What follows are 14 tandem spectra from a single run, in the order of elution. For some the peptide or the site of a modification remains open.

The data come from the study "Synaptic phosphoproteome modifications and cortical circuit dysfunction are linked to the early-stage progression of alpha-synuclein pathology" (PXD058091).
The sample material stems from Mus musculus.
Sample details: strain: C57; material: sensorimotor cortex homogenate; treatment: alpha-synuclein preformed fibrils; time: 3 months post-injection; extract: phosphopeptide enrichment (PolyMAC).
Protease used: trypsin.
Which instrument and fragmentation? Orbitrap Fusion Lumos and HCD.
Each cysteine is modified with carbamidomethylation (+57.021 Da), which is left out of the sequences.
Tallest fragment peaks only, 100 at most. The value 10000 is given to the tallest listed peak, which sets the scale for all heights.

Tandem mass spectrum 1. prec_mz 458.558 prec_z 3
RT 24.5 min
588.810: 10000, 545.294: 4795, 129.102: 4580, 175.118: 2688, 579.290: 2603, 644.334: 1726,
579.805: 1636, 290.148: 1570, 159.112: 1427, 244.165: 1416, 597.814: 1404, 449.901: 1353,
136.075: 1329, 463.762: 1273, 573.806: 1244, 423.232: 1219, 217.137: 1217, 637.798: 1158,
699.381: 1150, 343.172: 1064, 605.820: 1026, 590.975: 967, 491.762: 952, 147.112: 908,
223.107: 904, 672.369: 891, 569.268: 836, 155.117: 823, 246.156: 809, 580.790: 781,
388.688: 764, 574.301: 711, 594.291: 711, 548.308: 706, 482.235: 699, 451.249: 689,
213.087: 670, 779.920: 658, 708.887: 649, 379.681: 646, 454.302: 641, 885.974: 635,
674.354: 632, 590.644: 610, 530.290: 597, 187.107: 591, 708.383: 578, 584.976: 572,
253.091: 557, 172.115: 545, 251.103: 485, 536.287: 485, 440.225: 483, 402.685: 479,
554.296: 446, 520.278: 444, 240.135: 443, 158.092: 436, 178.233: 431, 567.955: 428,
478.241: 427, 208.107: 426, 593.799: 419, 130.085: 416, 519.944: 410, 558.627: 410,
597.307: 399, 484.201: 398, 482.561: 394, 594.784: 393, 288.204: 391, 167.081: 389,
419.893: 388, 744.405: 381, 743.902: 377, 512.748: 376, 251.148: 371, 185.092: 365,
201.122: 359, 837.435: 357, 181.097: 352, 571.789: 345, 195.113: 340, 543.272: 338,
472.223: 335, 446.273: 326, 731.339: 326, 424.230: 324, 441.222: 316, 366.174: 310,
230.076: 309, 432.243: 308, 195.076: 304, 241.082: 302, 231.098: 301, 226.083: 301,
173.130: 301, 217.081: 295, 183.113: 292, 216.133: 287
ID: VSYARPSS[+79.9663]ASIR
Probability correct: 0.60
Not ruled out: VSYARPS[+79.9663]SASIR, probability 0.35
The site of the modification is ambiguous.
Peak annotations (best match):
136.075 → Imm-Y
158.092 → y1-NH3
159.112 → a2
175.118 → y1
187.107 → b2
288.204 → y2
446.273 → y4
463.762 → y9-H3PO4++
478.241 → int(SYAR)
512.748 → y9++
545.294 → y10-H3PO4++
588.810 → y11-H3PO4++
594.291 → y10++
637.798 → y11++
674.354 → b6
699.381 → y7-H3PO4

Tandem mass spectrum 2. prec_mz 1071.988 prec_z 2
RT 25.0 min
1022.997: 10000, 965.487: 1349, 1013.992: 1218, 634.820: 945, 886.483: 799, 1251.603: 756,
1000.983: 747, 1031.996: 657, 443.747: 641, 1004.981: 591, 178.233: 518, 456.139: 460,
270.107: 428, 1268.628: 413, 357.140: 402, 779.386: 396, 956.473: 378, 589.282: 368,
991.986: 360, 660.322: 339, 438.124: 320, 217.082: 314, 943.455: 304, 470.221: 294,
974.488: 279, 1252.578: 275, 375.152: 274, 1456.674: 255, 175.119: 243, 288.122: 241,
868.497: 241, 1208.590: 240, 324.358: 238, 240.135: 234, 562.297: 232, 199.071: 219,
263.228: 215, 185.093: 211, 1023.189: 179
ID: DTASLSTTPSES[+79.9663]PRAQATSR
Probability correct: 0.65
Not ruled out: DTASLSTTPS[+79.9663]ESPRAQATSR, probability 0.20
The site of the modification is ambiguous.
Peak annotations (best match):
175.119 → y1
185.093 → int(PS)
199.071 → b2-H2O
217.082 → b2
270.107 → b3-H2O
288.122 → b3
357.140 → b4-H2O
375.152 → b4
470.221 → b5-H2O
562.297 → y5
634.820 → y12-H3PO4++
779.386 → y15-H3PO4++
886.483 → y8
943.455 → b10-H2O
965.487 → y19-H3PO4++
1022.997 → p-H3PO4++
1268.628 → y12-H3PO4

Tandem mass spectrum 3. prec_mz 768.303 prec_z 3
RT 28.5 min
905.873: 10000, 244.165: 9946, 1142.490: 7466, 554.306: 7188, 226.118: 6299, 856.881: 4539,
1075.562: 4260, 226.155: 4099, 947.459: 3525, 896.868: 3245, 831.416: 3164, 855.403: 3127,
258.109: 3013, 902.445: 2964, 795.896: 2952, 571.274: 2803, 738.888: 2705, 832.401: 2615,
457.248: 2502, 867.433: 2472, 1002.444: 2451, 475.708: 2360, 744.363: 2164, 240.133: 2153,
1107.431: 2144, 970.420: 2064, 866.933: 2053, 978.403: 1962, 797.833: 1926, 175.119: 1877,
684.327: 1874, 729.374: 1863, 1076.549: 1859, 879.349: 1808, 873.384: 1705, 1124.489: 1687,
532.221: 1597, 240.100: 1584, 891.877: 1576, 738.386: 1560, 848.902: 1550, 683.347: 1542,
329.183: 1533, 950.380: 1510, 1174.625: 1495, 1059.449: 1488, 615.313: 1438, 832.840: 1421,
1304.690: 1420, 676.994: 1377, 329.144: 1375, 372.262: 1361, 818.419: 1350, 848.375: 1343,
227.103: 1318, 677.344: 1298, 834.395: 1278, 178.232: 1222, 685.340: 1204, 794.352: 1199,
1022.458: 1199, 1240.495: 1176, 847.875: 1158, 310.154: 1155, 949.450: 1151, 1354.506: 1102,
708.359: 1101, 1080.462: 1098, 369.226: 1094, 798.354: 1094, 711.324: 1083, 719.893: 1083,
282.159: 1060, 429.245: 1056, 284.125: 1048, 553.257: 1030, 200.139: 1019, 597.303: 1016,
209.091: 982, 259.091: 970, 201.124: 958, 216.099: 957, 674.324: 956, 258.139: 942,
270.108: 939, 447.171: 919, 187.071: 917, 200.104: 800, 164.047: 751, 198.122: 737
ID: MREDYDS[+79.9663]VEQDGDEPGPQR
Probability correct: 0.85
Modified residues: phosphorylation on S7 | Elemental formula: C89H136N27O41PS | Explained intensity: 14%
Peak annotations:
175.119 → y1
457.248 → y4
532.221 → b4
554.306 → y5
683.347 → y6
855.403 → y8
970.420 → y9
978.403 → b8-H3PO4
1080.462 → y10-H2O
1107.431 → b9-H3PO4

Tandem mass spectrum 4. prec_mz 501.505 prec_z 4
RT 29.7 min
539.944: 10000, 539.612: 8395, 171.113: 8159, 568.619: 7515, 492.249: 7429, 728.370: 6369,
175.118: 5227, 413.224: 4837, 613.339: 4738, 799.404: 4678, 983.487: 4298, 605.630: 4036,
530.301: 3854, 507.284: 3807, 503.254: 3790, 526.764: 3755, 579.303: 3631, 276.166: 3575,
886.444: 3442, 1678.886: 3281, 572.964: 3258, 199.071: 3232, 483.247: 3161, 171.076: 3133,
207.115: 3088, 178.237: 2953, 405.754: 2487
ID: GLESPLKKS[+79.9663]PSADSIHTR
Probability correct: 0.80
Not ruled out: GLES[+79.9663]PLKKSPSADSIHTR, probability 0.20
The site of the modification is ambiguous.
Peak annotations (best match):
171.113 → b2
175.118 → y1
207.115 → y3++
276.166 → y2
413.224 → y3
483.247 → y9-H2O++
492.249 → y9++
526.764 → y10-H3PO4++
539.612 → y14+++
539.944 → y14+++ 13C
568.619 → y15+++
613.339 → y5
728.370 → y6
799.404 → y7
886.444 → y8
983.487 → y9

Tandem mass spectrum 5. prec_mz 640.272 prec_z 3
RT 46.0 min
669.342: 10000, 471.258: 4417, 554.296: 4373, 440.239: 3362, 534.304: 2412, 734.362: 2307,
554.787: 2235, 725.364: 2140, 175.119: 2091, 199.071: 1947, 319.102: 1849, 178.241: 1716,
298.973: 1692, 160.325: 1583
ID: [-17.0265]-QSS[+79.9663]SETELRWPDHQR
Probability correct: 0.50
Not ruled out: [-17.0265]-QSSS[+79.9663]ETELRWPDHQR, probability 0.30; [-17.0265]-QS[+79.9663]SSETELRWPDHQR, probability 0.10
The site of the modification is ambiguous.
Peak annotations (best match):
175.119 → y1
199.071 → b2
440.239 → y3
554.296 → y8++
669.342 → y10++

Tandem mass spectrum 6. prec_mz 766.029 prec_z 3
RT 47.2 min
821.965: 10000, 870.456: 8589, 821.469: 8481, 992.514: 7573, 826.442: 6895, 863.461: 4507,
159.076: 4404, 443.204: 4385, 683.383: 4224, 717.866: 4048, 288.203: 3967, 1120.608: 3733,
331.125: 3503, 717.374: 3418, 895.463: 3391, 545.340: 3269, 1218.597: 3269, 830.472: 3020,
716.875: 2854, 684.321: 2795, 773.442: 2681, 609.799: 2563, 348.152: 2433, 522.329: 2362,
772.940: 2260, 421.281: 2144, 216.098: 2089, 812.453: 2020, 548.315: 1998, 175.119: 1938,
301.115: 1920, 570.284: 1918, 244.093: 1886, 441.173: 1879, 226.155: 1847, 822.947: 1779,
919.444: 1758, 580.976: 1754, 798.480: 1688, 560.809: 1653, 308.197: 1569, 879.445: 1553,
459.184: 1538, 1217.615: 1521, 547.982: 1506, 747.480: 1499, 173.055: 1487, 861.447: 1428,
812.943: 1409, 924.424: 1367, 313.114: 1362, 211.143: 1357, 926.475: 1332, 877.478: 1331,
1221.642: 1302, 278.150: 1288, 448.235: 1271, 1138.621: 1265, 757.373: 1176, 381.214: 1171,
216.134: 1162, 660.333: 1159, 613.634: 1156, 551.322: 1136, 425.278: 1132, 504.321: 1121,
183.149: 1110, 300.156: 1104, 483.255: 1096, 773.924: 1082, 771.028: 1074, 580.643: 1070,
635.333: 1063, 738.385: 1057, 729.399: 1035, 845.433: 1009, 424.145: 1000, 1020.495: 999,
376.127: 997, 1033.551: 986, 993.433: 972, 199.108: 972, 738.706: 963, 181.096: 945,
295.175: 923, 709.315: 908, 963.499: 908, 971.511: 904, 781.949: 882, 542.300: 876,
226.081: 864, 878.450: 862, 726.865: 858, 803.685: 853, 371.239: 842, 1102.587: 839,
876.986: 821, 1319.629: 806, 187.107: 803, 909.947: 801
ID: SAGDQPPLLTPKS[+79.9663]PS[+79.9663]DKELR
Probability correct: 0.98
Modified residues: phosphorylation on S13 and phosphorylation on S15 | Elemental formula: C92H156N26O38P2 | Explained intensity: 31%
Peak annotations:
159.076 → b2
175.119 → y1
216.098 → b3
244.093 → int(AGD)
288.203 → y2
301.115 → int(GDQ)
308.197 → int(PPL)
313.114 → b4-H2O
331.125 → b4
421.281 → int(PPLL)
425.278 → int(PLLT)
441.173 → b5-H2O
459.184 → b5
522.329 → int(PPLLT)
545.340 → y4
609.799 → y10-H3PO4++
709.315 → y11++
826.442 → y7-H3PO4
861.447 → b9-H2O
870.456 → y15-H3PO4++
919.444 → y15++
924.424 → y7
993.433 → y8-H3PO4
1218.597 → y10-H3PO4
1319.629 → y11-H3PO4

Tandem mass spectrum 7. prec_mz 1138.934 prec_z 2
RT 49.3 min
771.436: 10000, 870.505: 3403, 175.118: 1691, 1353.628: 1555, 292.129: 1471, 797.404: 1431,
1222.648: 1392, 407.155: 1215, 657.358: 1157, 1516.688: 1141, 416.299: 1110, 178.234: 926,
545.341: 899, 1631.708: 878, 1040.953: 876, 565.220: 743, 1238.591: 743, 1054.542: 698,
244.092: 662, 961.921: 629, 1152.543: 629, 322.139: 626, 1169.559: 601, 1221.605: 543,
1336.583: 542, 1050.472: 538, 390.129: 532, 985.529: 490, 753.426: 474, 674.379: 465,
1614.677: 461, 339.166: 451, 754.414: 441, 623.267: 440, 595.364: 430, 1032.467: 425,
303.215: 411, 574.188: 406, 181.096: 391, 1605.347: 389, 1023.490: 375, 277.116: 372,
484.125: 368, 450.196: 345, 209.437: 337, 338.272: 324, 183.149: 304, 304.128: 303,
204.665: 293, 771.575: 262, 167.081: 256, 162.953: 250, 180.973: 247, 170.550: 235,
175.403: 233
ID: SAYQDYDS[+79.9663]DS[+79.9663]DVPEELKR
Probability correct: 0.85
Not ruled out: SAYQDY[+79.9663]DSDS[+79.9663]DVPEELKR, probability 0.15
The site of the modification is ambiguous.
Modified residues: phosphorylation on S8 and phosphorylation on S10 | Elemental formula: C89H135N23O43P2 | Explained intensity: 62%
Peak annotations (best match):
175.118 → y1
244.092 → int(QD)
292.129 → int(YQ)
303.215 → y2
304.128 → b3-H2O
322.139 → b3
407.155 → int(YQD)
416.299 → y3
450.196 → b4
545.341 → y4
565.220 → b5
657.358 → y5-NH3
674.379 → y5
753.426 → y6-H2O
754.414 → y6-NH3
771.436 → y6
870.505 → y7
985.529 → y8
1054.542 → y9-H3PO4
1152.543 → y9
1169.559 → y10-H3PO4
1336.583 → y11-H3PO4
1614.677 → y13-H3PO4

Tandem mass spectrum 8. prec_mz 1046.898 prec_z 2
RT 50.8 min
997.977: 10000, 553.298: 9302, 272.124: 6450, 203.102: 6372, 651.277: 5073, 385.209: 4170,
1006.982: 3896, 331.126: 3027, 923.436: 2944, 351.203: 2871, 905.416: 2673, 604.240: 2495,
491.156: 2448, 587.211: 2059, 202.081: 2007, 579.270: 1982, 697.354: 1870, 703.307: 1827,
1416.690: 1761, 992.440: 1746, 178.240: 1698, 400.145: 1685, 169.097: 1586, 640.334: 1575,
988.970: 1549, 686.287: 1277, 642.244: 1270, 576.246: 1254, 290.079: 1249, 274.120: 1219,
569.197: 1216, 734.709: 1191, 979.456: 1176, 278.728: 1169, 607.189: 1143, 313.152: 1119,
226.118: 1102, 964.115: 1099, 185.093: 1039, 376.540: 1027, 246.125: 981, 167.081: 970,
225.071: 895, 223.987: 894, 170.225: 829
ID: SNECLVSDS[+79.9663]PEGSPALS[+79.9663]PS
Probability correct: 0.95
Not ruled out: SNECLVS[+79.9663]DSPEGSPALS[+79.9663]PS, probability 0.05
The site of the modification is ambiguous.
Modified residues: phosphorylation on S9 and phosphorylation on S17 | Elemental formula: C78H127N21O40P2S | Explained intensity: 58%
Peak annotations (best match):
169.097 → int(PA)
185.093 → y2-H2O
202.081 → b2
203.102 → y2
246.125 → int(CL-CO)
272.124 → y3-H3PO4
274.120 → int(CL)
290.079 → int(EC)
313.152 → int(GSPA)
331.126 → b3
385.209 → y4-H3PO4
491.156 → b4
553.298 → y6-H3PO4
576.246 → a5
587.211 → b5-NH3
604.240 → b5
640.334 → y7-H3PO4
651.277 → y6
686.287 → b6-NH3
697.354 → y8-H3PO4
703.307 → b6
923.436 → y10-H3PO4

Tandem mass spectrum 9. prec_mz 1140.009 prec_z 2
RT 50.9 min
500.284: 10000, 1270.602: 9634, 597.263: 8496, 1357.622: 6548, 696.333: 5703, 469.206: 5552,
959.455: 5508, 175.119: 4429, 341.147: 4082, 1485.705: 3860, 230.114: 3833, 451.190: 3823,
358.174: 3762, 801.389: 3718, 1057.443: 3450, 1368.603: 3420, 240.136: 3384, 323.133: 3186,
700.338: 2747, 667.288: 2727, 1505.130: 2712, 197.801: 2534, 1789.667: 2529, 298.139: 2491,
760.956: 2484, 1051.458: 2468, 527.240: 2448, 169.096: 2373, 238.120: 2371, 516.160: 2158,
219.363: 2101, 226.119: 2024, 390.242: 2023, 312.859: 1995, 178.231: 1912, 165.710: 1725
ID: [-17.0265]-QQTQQVQSPVDSATMS[+79.9663]PVER
Probability correct: 0.99
Modified residues: cyclisation to pyroglutamate on the N-terminus and phosphorylation on S16 | Elemental formula: C90H148N27O38PS | Explained intensity: 63%
Peak annotations:
175.119 → y1
230.114 → int(QT)
323.133 → b3-H2O
341.147 → b3
358.174 → int(QTQ)
451.190 → b4-H2O
469.206 → b4
500.284 → y4
597.263 → b5
667.288 → y5
696.333 → b6
801.389 → y7-H3PO4
959.455 → y9-H3PO4
1057.443 → y9
1270.602 → y12-H3PO4
1368.603 → y12
1485.705 → y14-H3PO4

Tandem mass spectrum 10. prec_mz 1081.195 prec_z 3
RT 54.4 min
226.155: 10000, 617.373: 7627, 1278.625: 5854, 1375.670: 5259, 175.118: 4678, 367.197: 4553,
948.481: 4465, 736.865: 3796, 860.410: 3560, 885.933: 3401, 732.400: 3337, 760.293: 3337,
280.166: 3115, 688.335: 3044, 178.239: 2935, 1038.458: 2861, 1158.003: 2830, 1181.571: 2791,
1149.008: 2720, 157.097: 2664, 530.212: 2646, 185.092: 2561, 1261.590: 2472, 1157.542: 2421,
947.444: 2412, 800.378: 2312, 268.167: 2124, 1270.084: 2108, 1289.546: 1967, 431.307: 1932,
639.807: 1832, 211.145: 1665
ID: LPPSS[+79.9663]PQKLADVSAPSGGPPPPHSPYSGPPSR
Probability correct: 0.60
Not ruled out: LPPS[+79.9663]SPQKLADVSAPSGGPPPPHSPYSGPPSR, probability 0.15; LPPSSPQKLADVS[+79.9663]APSGGPPPPHSPYSGPPSR, probability 0.10
The site of the modification is ambiguous.
Peak annotations (best match):
175.118 → y1
211.145 → b2
639.807 → y12++
688.335 → y13++
736.865 → y14++
860.410 → y8
885.933 → y18++
947.444 → y9
1181.571 → y11
1261.590 → y12-NH3
1278.625 → y12
1375.670 → y13

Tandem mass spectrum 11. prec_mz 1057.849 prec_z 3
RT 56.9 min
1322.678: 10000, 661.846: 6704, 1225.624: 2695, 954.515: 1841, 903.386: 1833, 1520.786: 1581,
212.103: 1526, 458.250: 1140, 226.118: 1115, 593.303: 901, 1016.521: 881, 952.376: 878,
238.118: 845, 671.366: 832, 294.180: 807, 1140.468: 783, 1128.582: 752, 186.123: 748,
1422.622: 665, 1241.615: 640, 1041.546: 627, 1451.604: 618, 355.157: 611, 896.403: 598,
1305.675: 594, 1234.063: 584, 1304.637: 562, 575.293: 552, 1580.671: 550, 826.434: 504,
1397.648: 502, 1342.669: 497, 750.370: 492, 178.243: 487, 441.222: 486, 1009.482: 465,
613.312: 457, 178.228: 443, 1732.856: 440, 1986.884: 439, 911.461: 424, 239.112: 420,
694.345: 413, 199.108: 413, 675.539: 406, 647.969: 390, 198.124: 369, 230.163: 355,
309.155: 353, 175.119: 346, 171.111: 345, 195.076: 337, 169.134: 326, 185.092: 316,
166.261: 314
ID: GTPVHTPKES[+79.9663]PAGTPNPTPPSSPSVGGVPWR
Probability correct: 0.75
Not ruled out: GTPVHTPKESPAGT[+79.9663]PNPTPPSSPSVGGVPWR, probability 0.10
The site of the modification is ambiguous.
Peak annotations (best match):
171.111 → int(TP-CO)
175.119 → y1
185.092 → int(PS)
199.108 → int(TP)
212.103 → int(PN)
226.118 → int(PAG)
238.118 → b3-H2O
239.112 → int(HT)
309.155 → int(PNP)
441.222 → y3-NH3
458.250 → y3
575.293 → b6-H2O
593.303 → b6
613.312 → y12++
661.846 → y13++
671.366 → y6
954.515 → y9
1016.521 → b10-H3PO4
1041.546 → y10
1128.582 → y11
1225.624 → y12
1305.675 → y13-NH3
1322.678 → y13
1342.669 → b14-H3PO4
1397.648 → b29-NH3++
1422.622 → b14-H2O
1520.786 → y15

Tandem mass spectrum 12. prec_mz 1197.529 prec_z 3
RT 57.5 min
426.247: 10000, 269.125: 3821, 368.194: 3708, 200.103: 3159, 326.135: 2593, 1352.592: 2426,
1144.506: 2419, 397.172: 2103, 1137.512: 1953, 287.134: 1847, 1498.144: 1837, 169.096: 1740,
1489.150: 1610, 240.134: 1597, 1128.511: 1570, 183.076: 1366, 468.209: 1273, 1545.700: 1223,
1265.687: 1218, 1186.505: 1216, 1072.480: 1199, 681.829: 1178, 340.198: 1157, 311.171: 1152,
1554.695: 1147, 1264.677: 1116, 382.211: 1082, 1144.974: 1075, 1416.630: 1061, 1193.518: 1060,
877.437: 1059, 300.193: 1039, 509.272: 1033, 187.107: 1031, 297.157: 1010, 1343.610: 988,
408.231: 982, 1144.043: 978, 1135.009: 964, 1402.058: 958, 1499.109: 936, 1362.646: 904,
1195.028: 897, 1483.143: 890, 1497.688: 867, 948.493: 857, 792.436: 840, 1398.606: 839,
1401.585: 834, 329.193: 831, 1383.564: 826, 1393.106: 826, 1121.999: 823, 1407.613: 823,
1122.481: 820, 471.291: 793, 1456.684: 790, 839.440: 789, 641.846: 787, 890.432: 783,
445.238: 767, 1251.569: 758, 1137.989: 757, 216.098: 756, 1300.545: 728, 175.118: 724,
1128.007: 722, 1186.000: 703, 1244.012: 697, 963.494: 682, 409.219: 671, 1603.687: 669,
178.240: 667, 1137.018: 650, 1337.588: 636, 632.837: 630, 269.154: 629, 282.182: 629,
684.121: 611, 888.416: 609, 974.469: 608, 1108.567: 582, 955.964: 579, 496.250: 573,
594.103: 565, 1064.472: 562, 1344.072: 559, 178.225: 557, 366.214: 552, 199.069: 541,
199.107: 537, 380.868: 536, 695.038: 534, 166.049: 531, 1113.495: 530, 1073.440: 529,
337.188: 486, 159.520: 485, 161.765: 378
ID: AQSVLYQSDLDESESCTAEDGATSRPLSS[+79.9663]PPGR
Probability correct: 0.60
Not ruled out: AQSVLYQSDLDESESCTAEDGATSRPLS[+79.9663]SPPGR, probability 0.20; AQSVLYQSDLDESESCTAEDGATS[+79.9663]RPLSSPPGR, probability 0.05
The site of the modification is ambiguous.
Peak annotations (best match):
175.118 → y1
183.076 → b2-NH3
200.103 → b2
269.125 → b3-H2O
282.182 → int(SVL-H2O)
287.134 → b3
300.193 → int(SVL)
329.193 → y3
368.194 → b4-H2O
409.219 → y4-NH3
426.247 → y4
632.837 → y13-H3PO4++
681.829 → y13++
792.436 → y8-H3PO4
877.437 → b8
974.469 → b9-H2O
1072.480 → y21-H3PO4++
1137.018 → y22-H3PO4++
1186.000 → y22++
1186.505 → y22++ 13C
1264.677 → y13-H3PO4
1265.687 → y13-H3PO4 13C
1362.646 → y13

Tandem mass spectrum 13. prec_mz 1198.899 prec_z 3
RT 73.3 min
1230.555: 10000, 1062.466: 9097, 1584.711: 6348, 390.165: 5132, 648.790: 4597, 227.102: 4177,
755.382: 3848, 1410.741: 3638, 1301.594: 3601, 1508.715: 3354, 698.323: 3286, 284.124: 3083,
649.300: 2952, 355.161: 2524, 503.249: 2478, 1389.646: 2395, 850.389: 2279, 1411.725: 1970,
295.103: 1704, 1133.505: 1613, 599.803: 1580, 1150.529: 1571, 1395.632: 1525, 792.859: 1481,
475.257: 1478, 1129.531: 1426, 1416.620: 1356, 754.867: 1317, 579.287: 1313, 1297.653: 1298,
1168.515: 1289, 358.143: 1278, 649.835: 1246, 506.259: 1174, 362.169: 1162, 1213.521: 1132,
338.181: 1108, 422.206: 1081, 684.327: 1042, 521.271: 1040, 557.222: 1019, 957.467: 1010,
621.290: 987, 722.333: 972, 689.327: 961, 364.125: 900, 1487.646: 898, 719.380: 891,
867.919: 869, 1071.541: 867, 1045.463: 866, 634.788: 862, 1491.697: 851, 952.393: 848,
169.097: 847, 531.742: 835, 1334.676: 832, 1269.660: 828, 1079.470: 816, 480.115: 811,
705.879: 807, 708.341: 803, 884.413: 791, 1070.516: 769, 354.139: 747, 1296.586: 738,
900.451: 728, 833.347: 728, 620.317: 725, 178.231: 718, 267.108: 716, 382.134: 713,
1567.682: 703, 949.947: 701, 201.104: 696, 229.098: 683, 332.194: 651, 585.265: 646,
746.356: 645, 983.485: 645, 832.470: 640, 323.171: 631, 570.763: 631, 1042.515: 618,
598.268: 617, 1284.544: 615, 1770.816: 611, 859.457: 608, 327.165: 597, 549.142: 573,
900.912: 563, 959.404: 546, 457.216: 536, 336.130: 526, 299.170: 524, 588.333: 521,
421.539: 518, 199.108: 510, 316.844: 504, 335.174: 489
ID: SLHTAS[+79.9663]PSHGIQVLPEYLPADAPAPDQTDSSGQK
Probability correct: 0.70
Not ruled out: SLHT[+79.9663]ASPSHGIQVLPEYLPADAPAPDQTDSSGQK, probability 0.15; S[+79.9663]LHTASPSHGIQVLPEYLPADAPAPDQTDSSGQK, probability 0.10
The site of the modification is ambiguous.
Peak annotations (best match):
169.097 → int(PA)
199.108 → int(PE-CO)
227.102 → int(PE)
284.124 → int(PAD)
299.170 → int(GIQ)
332.194 → y3
338.181 → b3
355.161 → int(PADA)
390.165 → int(PEY)
503.249 → int(LPEY)
506.259 → y5
531.742 → y10++
557.222 → int(PDQTD)
579.287 → b6-H3PO4
599.803 → b12-H3PO4++
620.317 → int(PSHGIQ)
621.290 → y6
648.790 → b12++
689.327 → b13-H2O++
698.323 → b13++
705.879 → b14-H3PO4++
722.333 → y7
746.356 → b14-NH3++
754.867 → b14++
792.859 → y16++
850.389 → y8
867.919 → b16++
900.451 → b17-H3PO4++
957.467 → b10-H3PO4
1062.466 → y10
1133.505 → y11
1168.515 → b11
1213.521 → y12-NH3
1230.555 → y12
1296.586 → b12
1297.653 → b13-H3PO4
1301.594 → y13
1395.632 → b13
1410.741 → b14-H3PO4
1416.620 → y14
1487.646 → y15
1491.697 → b14-NH3
1508.715 → b14
1567.682 → y16-NH3
1584.711 → y16

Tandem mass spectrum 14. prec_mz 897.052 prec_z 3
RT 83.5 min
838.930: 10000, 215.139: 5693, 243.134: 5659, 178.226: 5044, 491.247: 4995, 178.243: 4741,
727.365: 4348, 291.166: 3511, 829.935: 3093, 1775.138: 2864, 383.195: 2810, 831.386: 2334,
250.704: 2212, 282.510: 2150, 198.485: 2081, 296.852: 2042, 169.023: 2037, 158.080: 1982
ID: LEAS[+79.9663]YSDS[+79.9663]PPGEEDLLVHVAEGSK
Probability correct: 0.40
Not ruled out: LEASYS[+79.9663]DS[+79.9663]PPGEEDLLVHVAEGSK, probability 0.25; LEAS[+79.9663]YS[+79.9663]DSPPGEEDLLVHVAEGSK, probability 0.10; LEASY[+79.9663]SDS[+79.9663]PPGEEDLLVHVAEGSK, probability 0.10
The site of the modification is ambiguous.
Peak annotations (best match):
215.139 → a2
243.134 → b2
291.166 → y3
383.195 → b4-H3PO4
491.247 → y5
727.365 → y7
829.935 → y16-H2O++
838.930 → y16++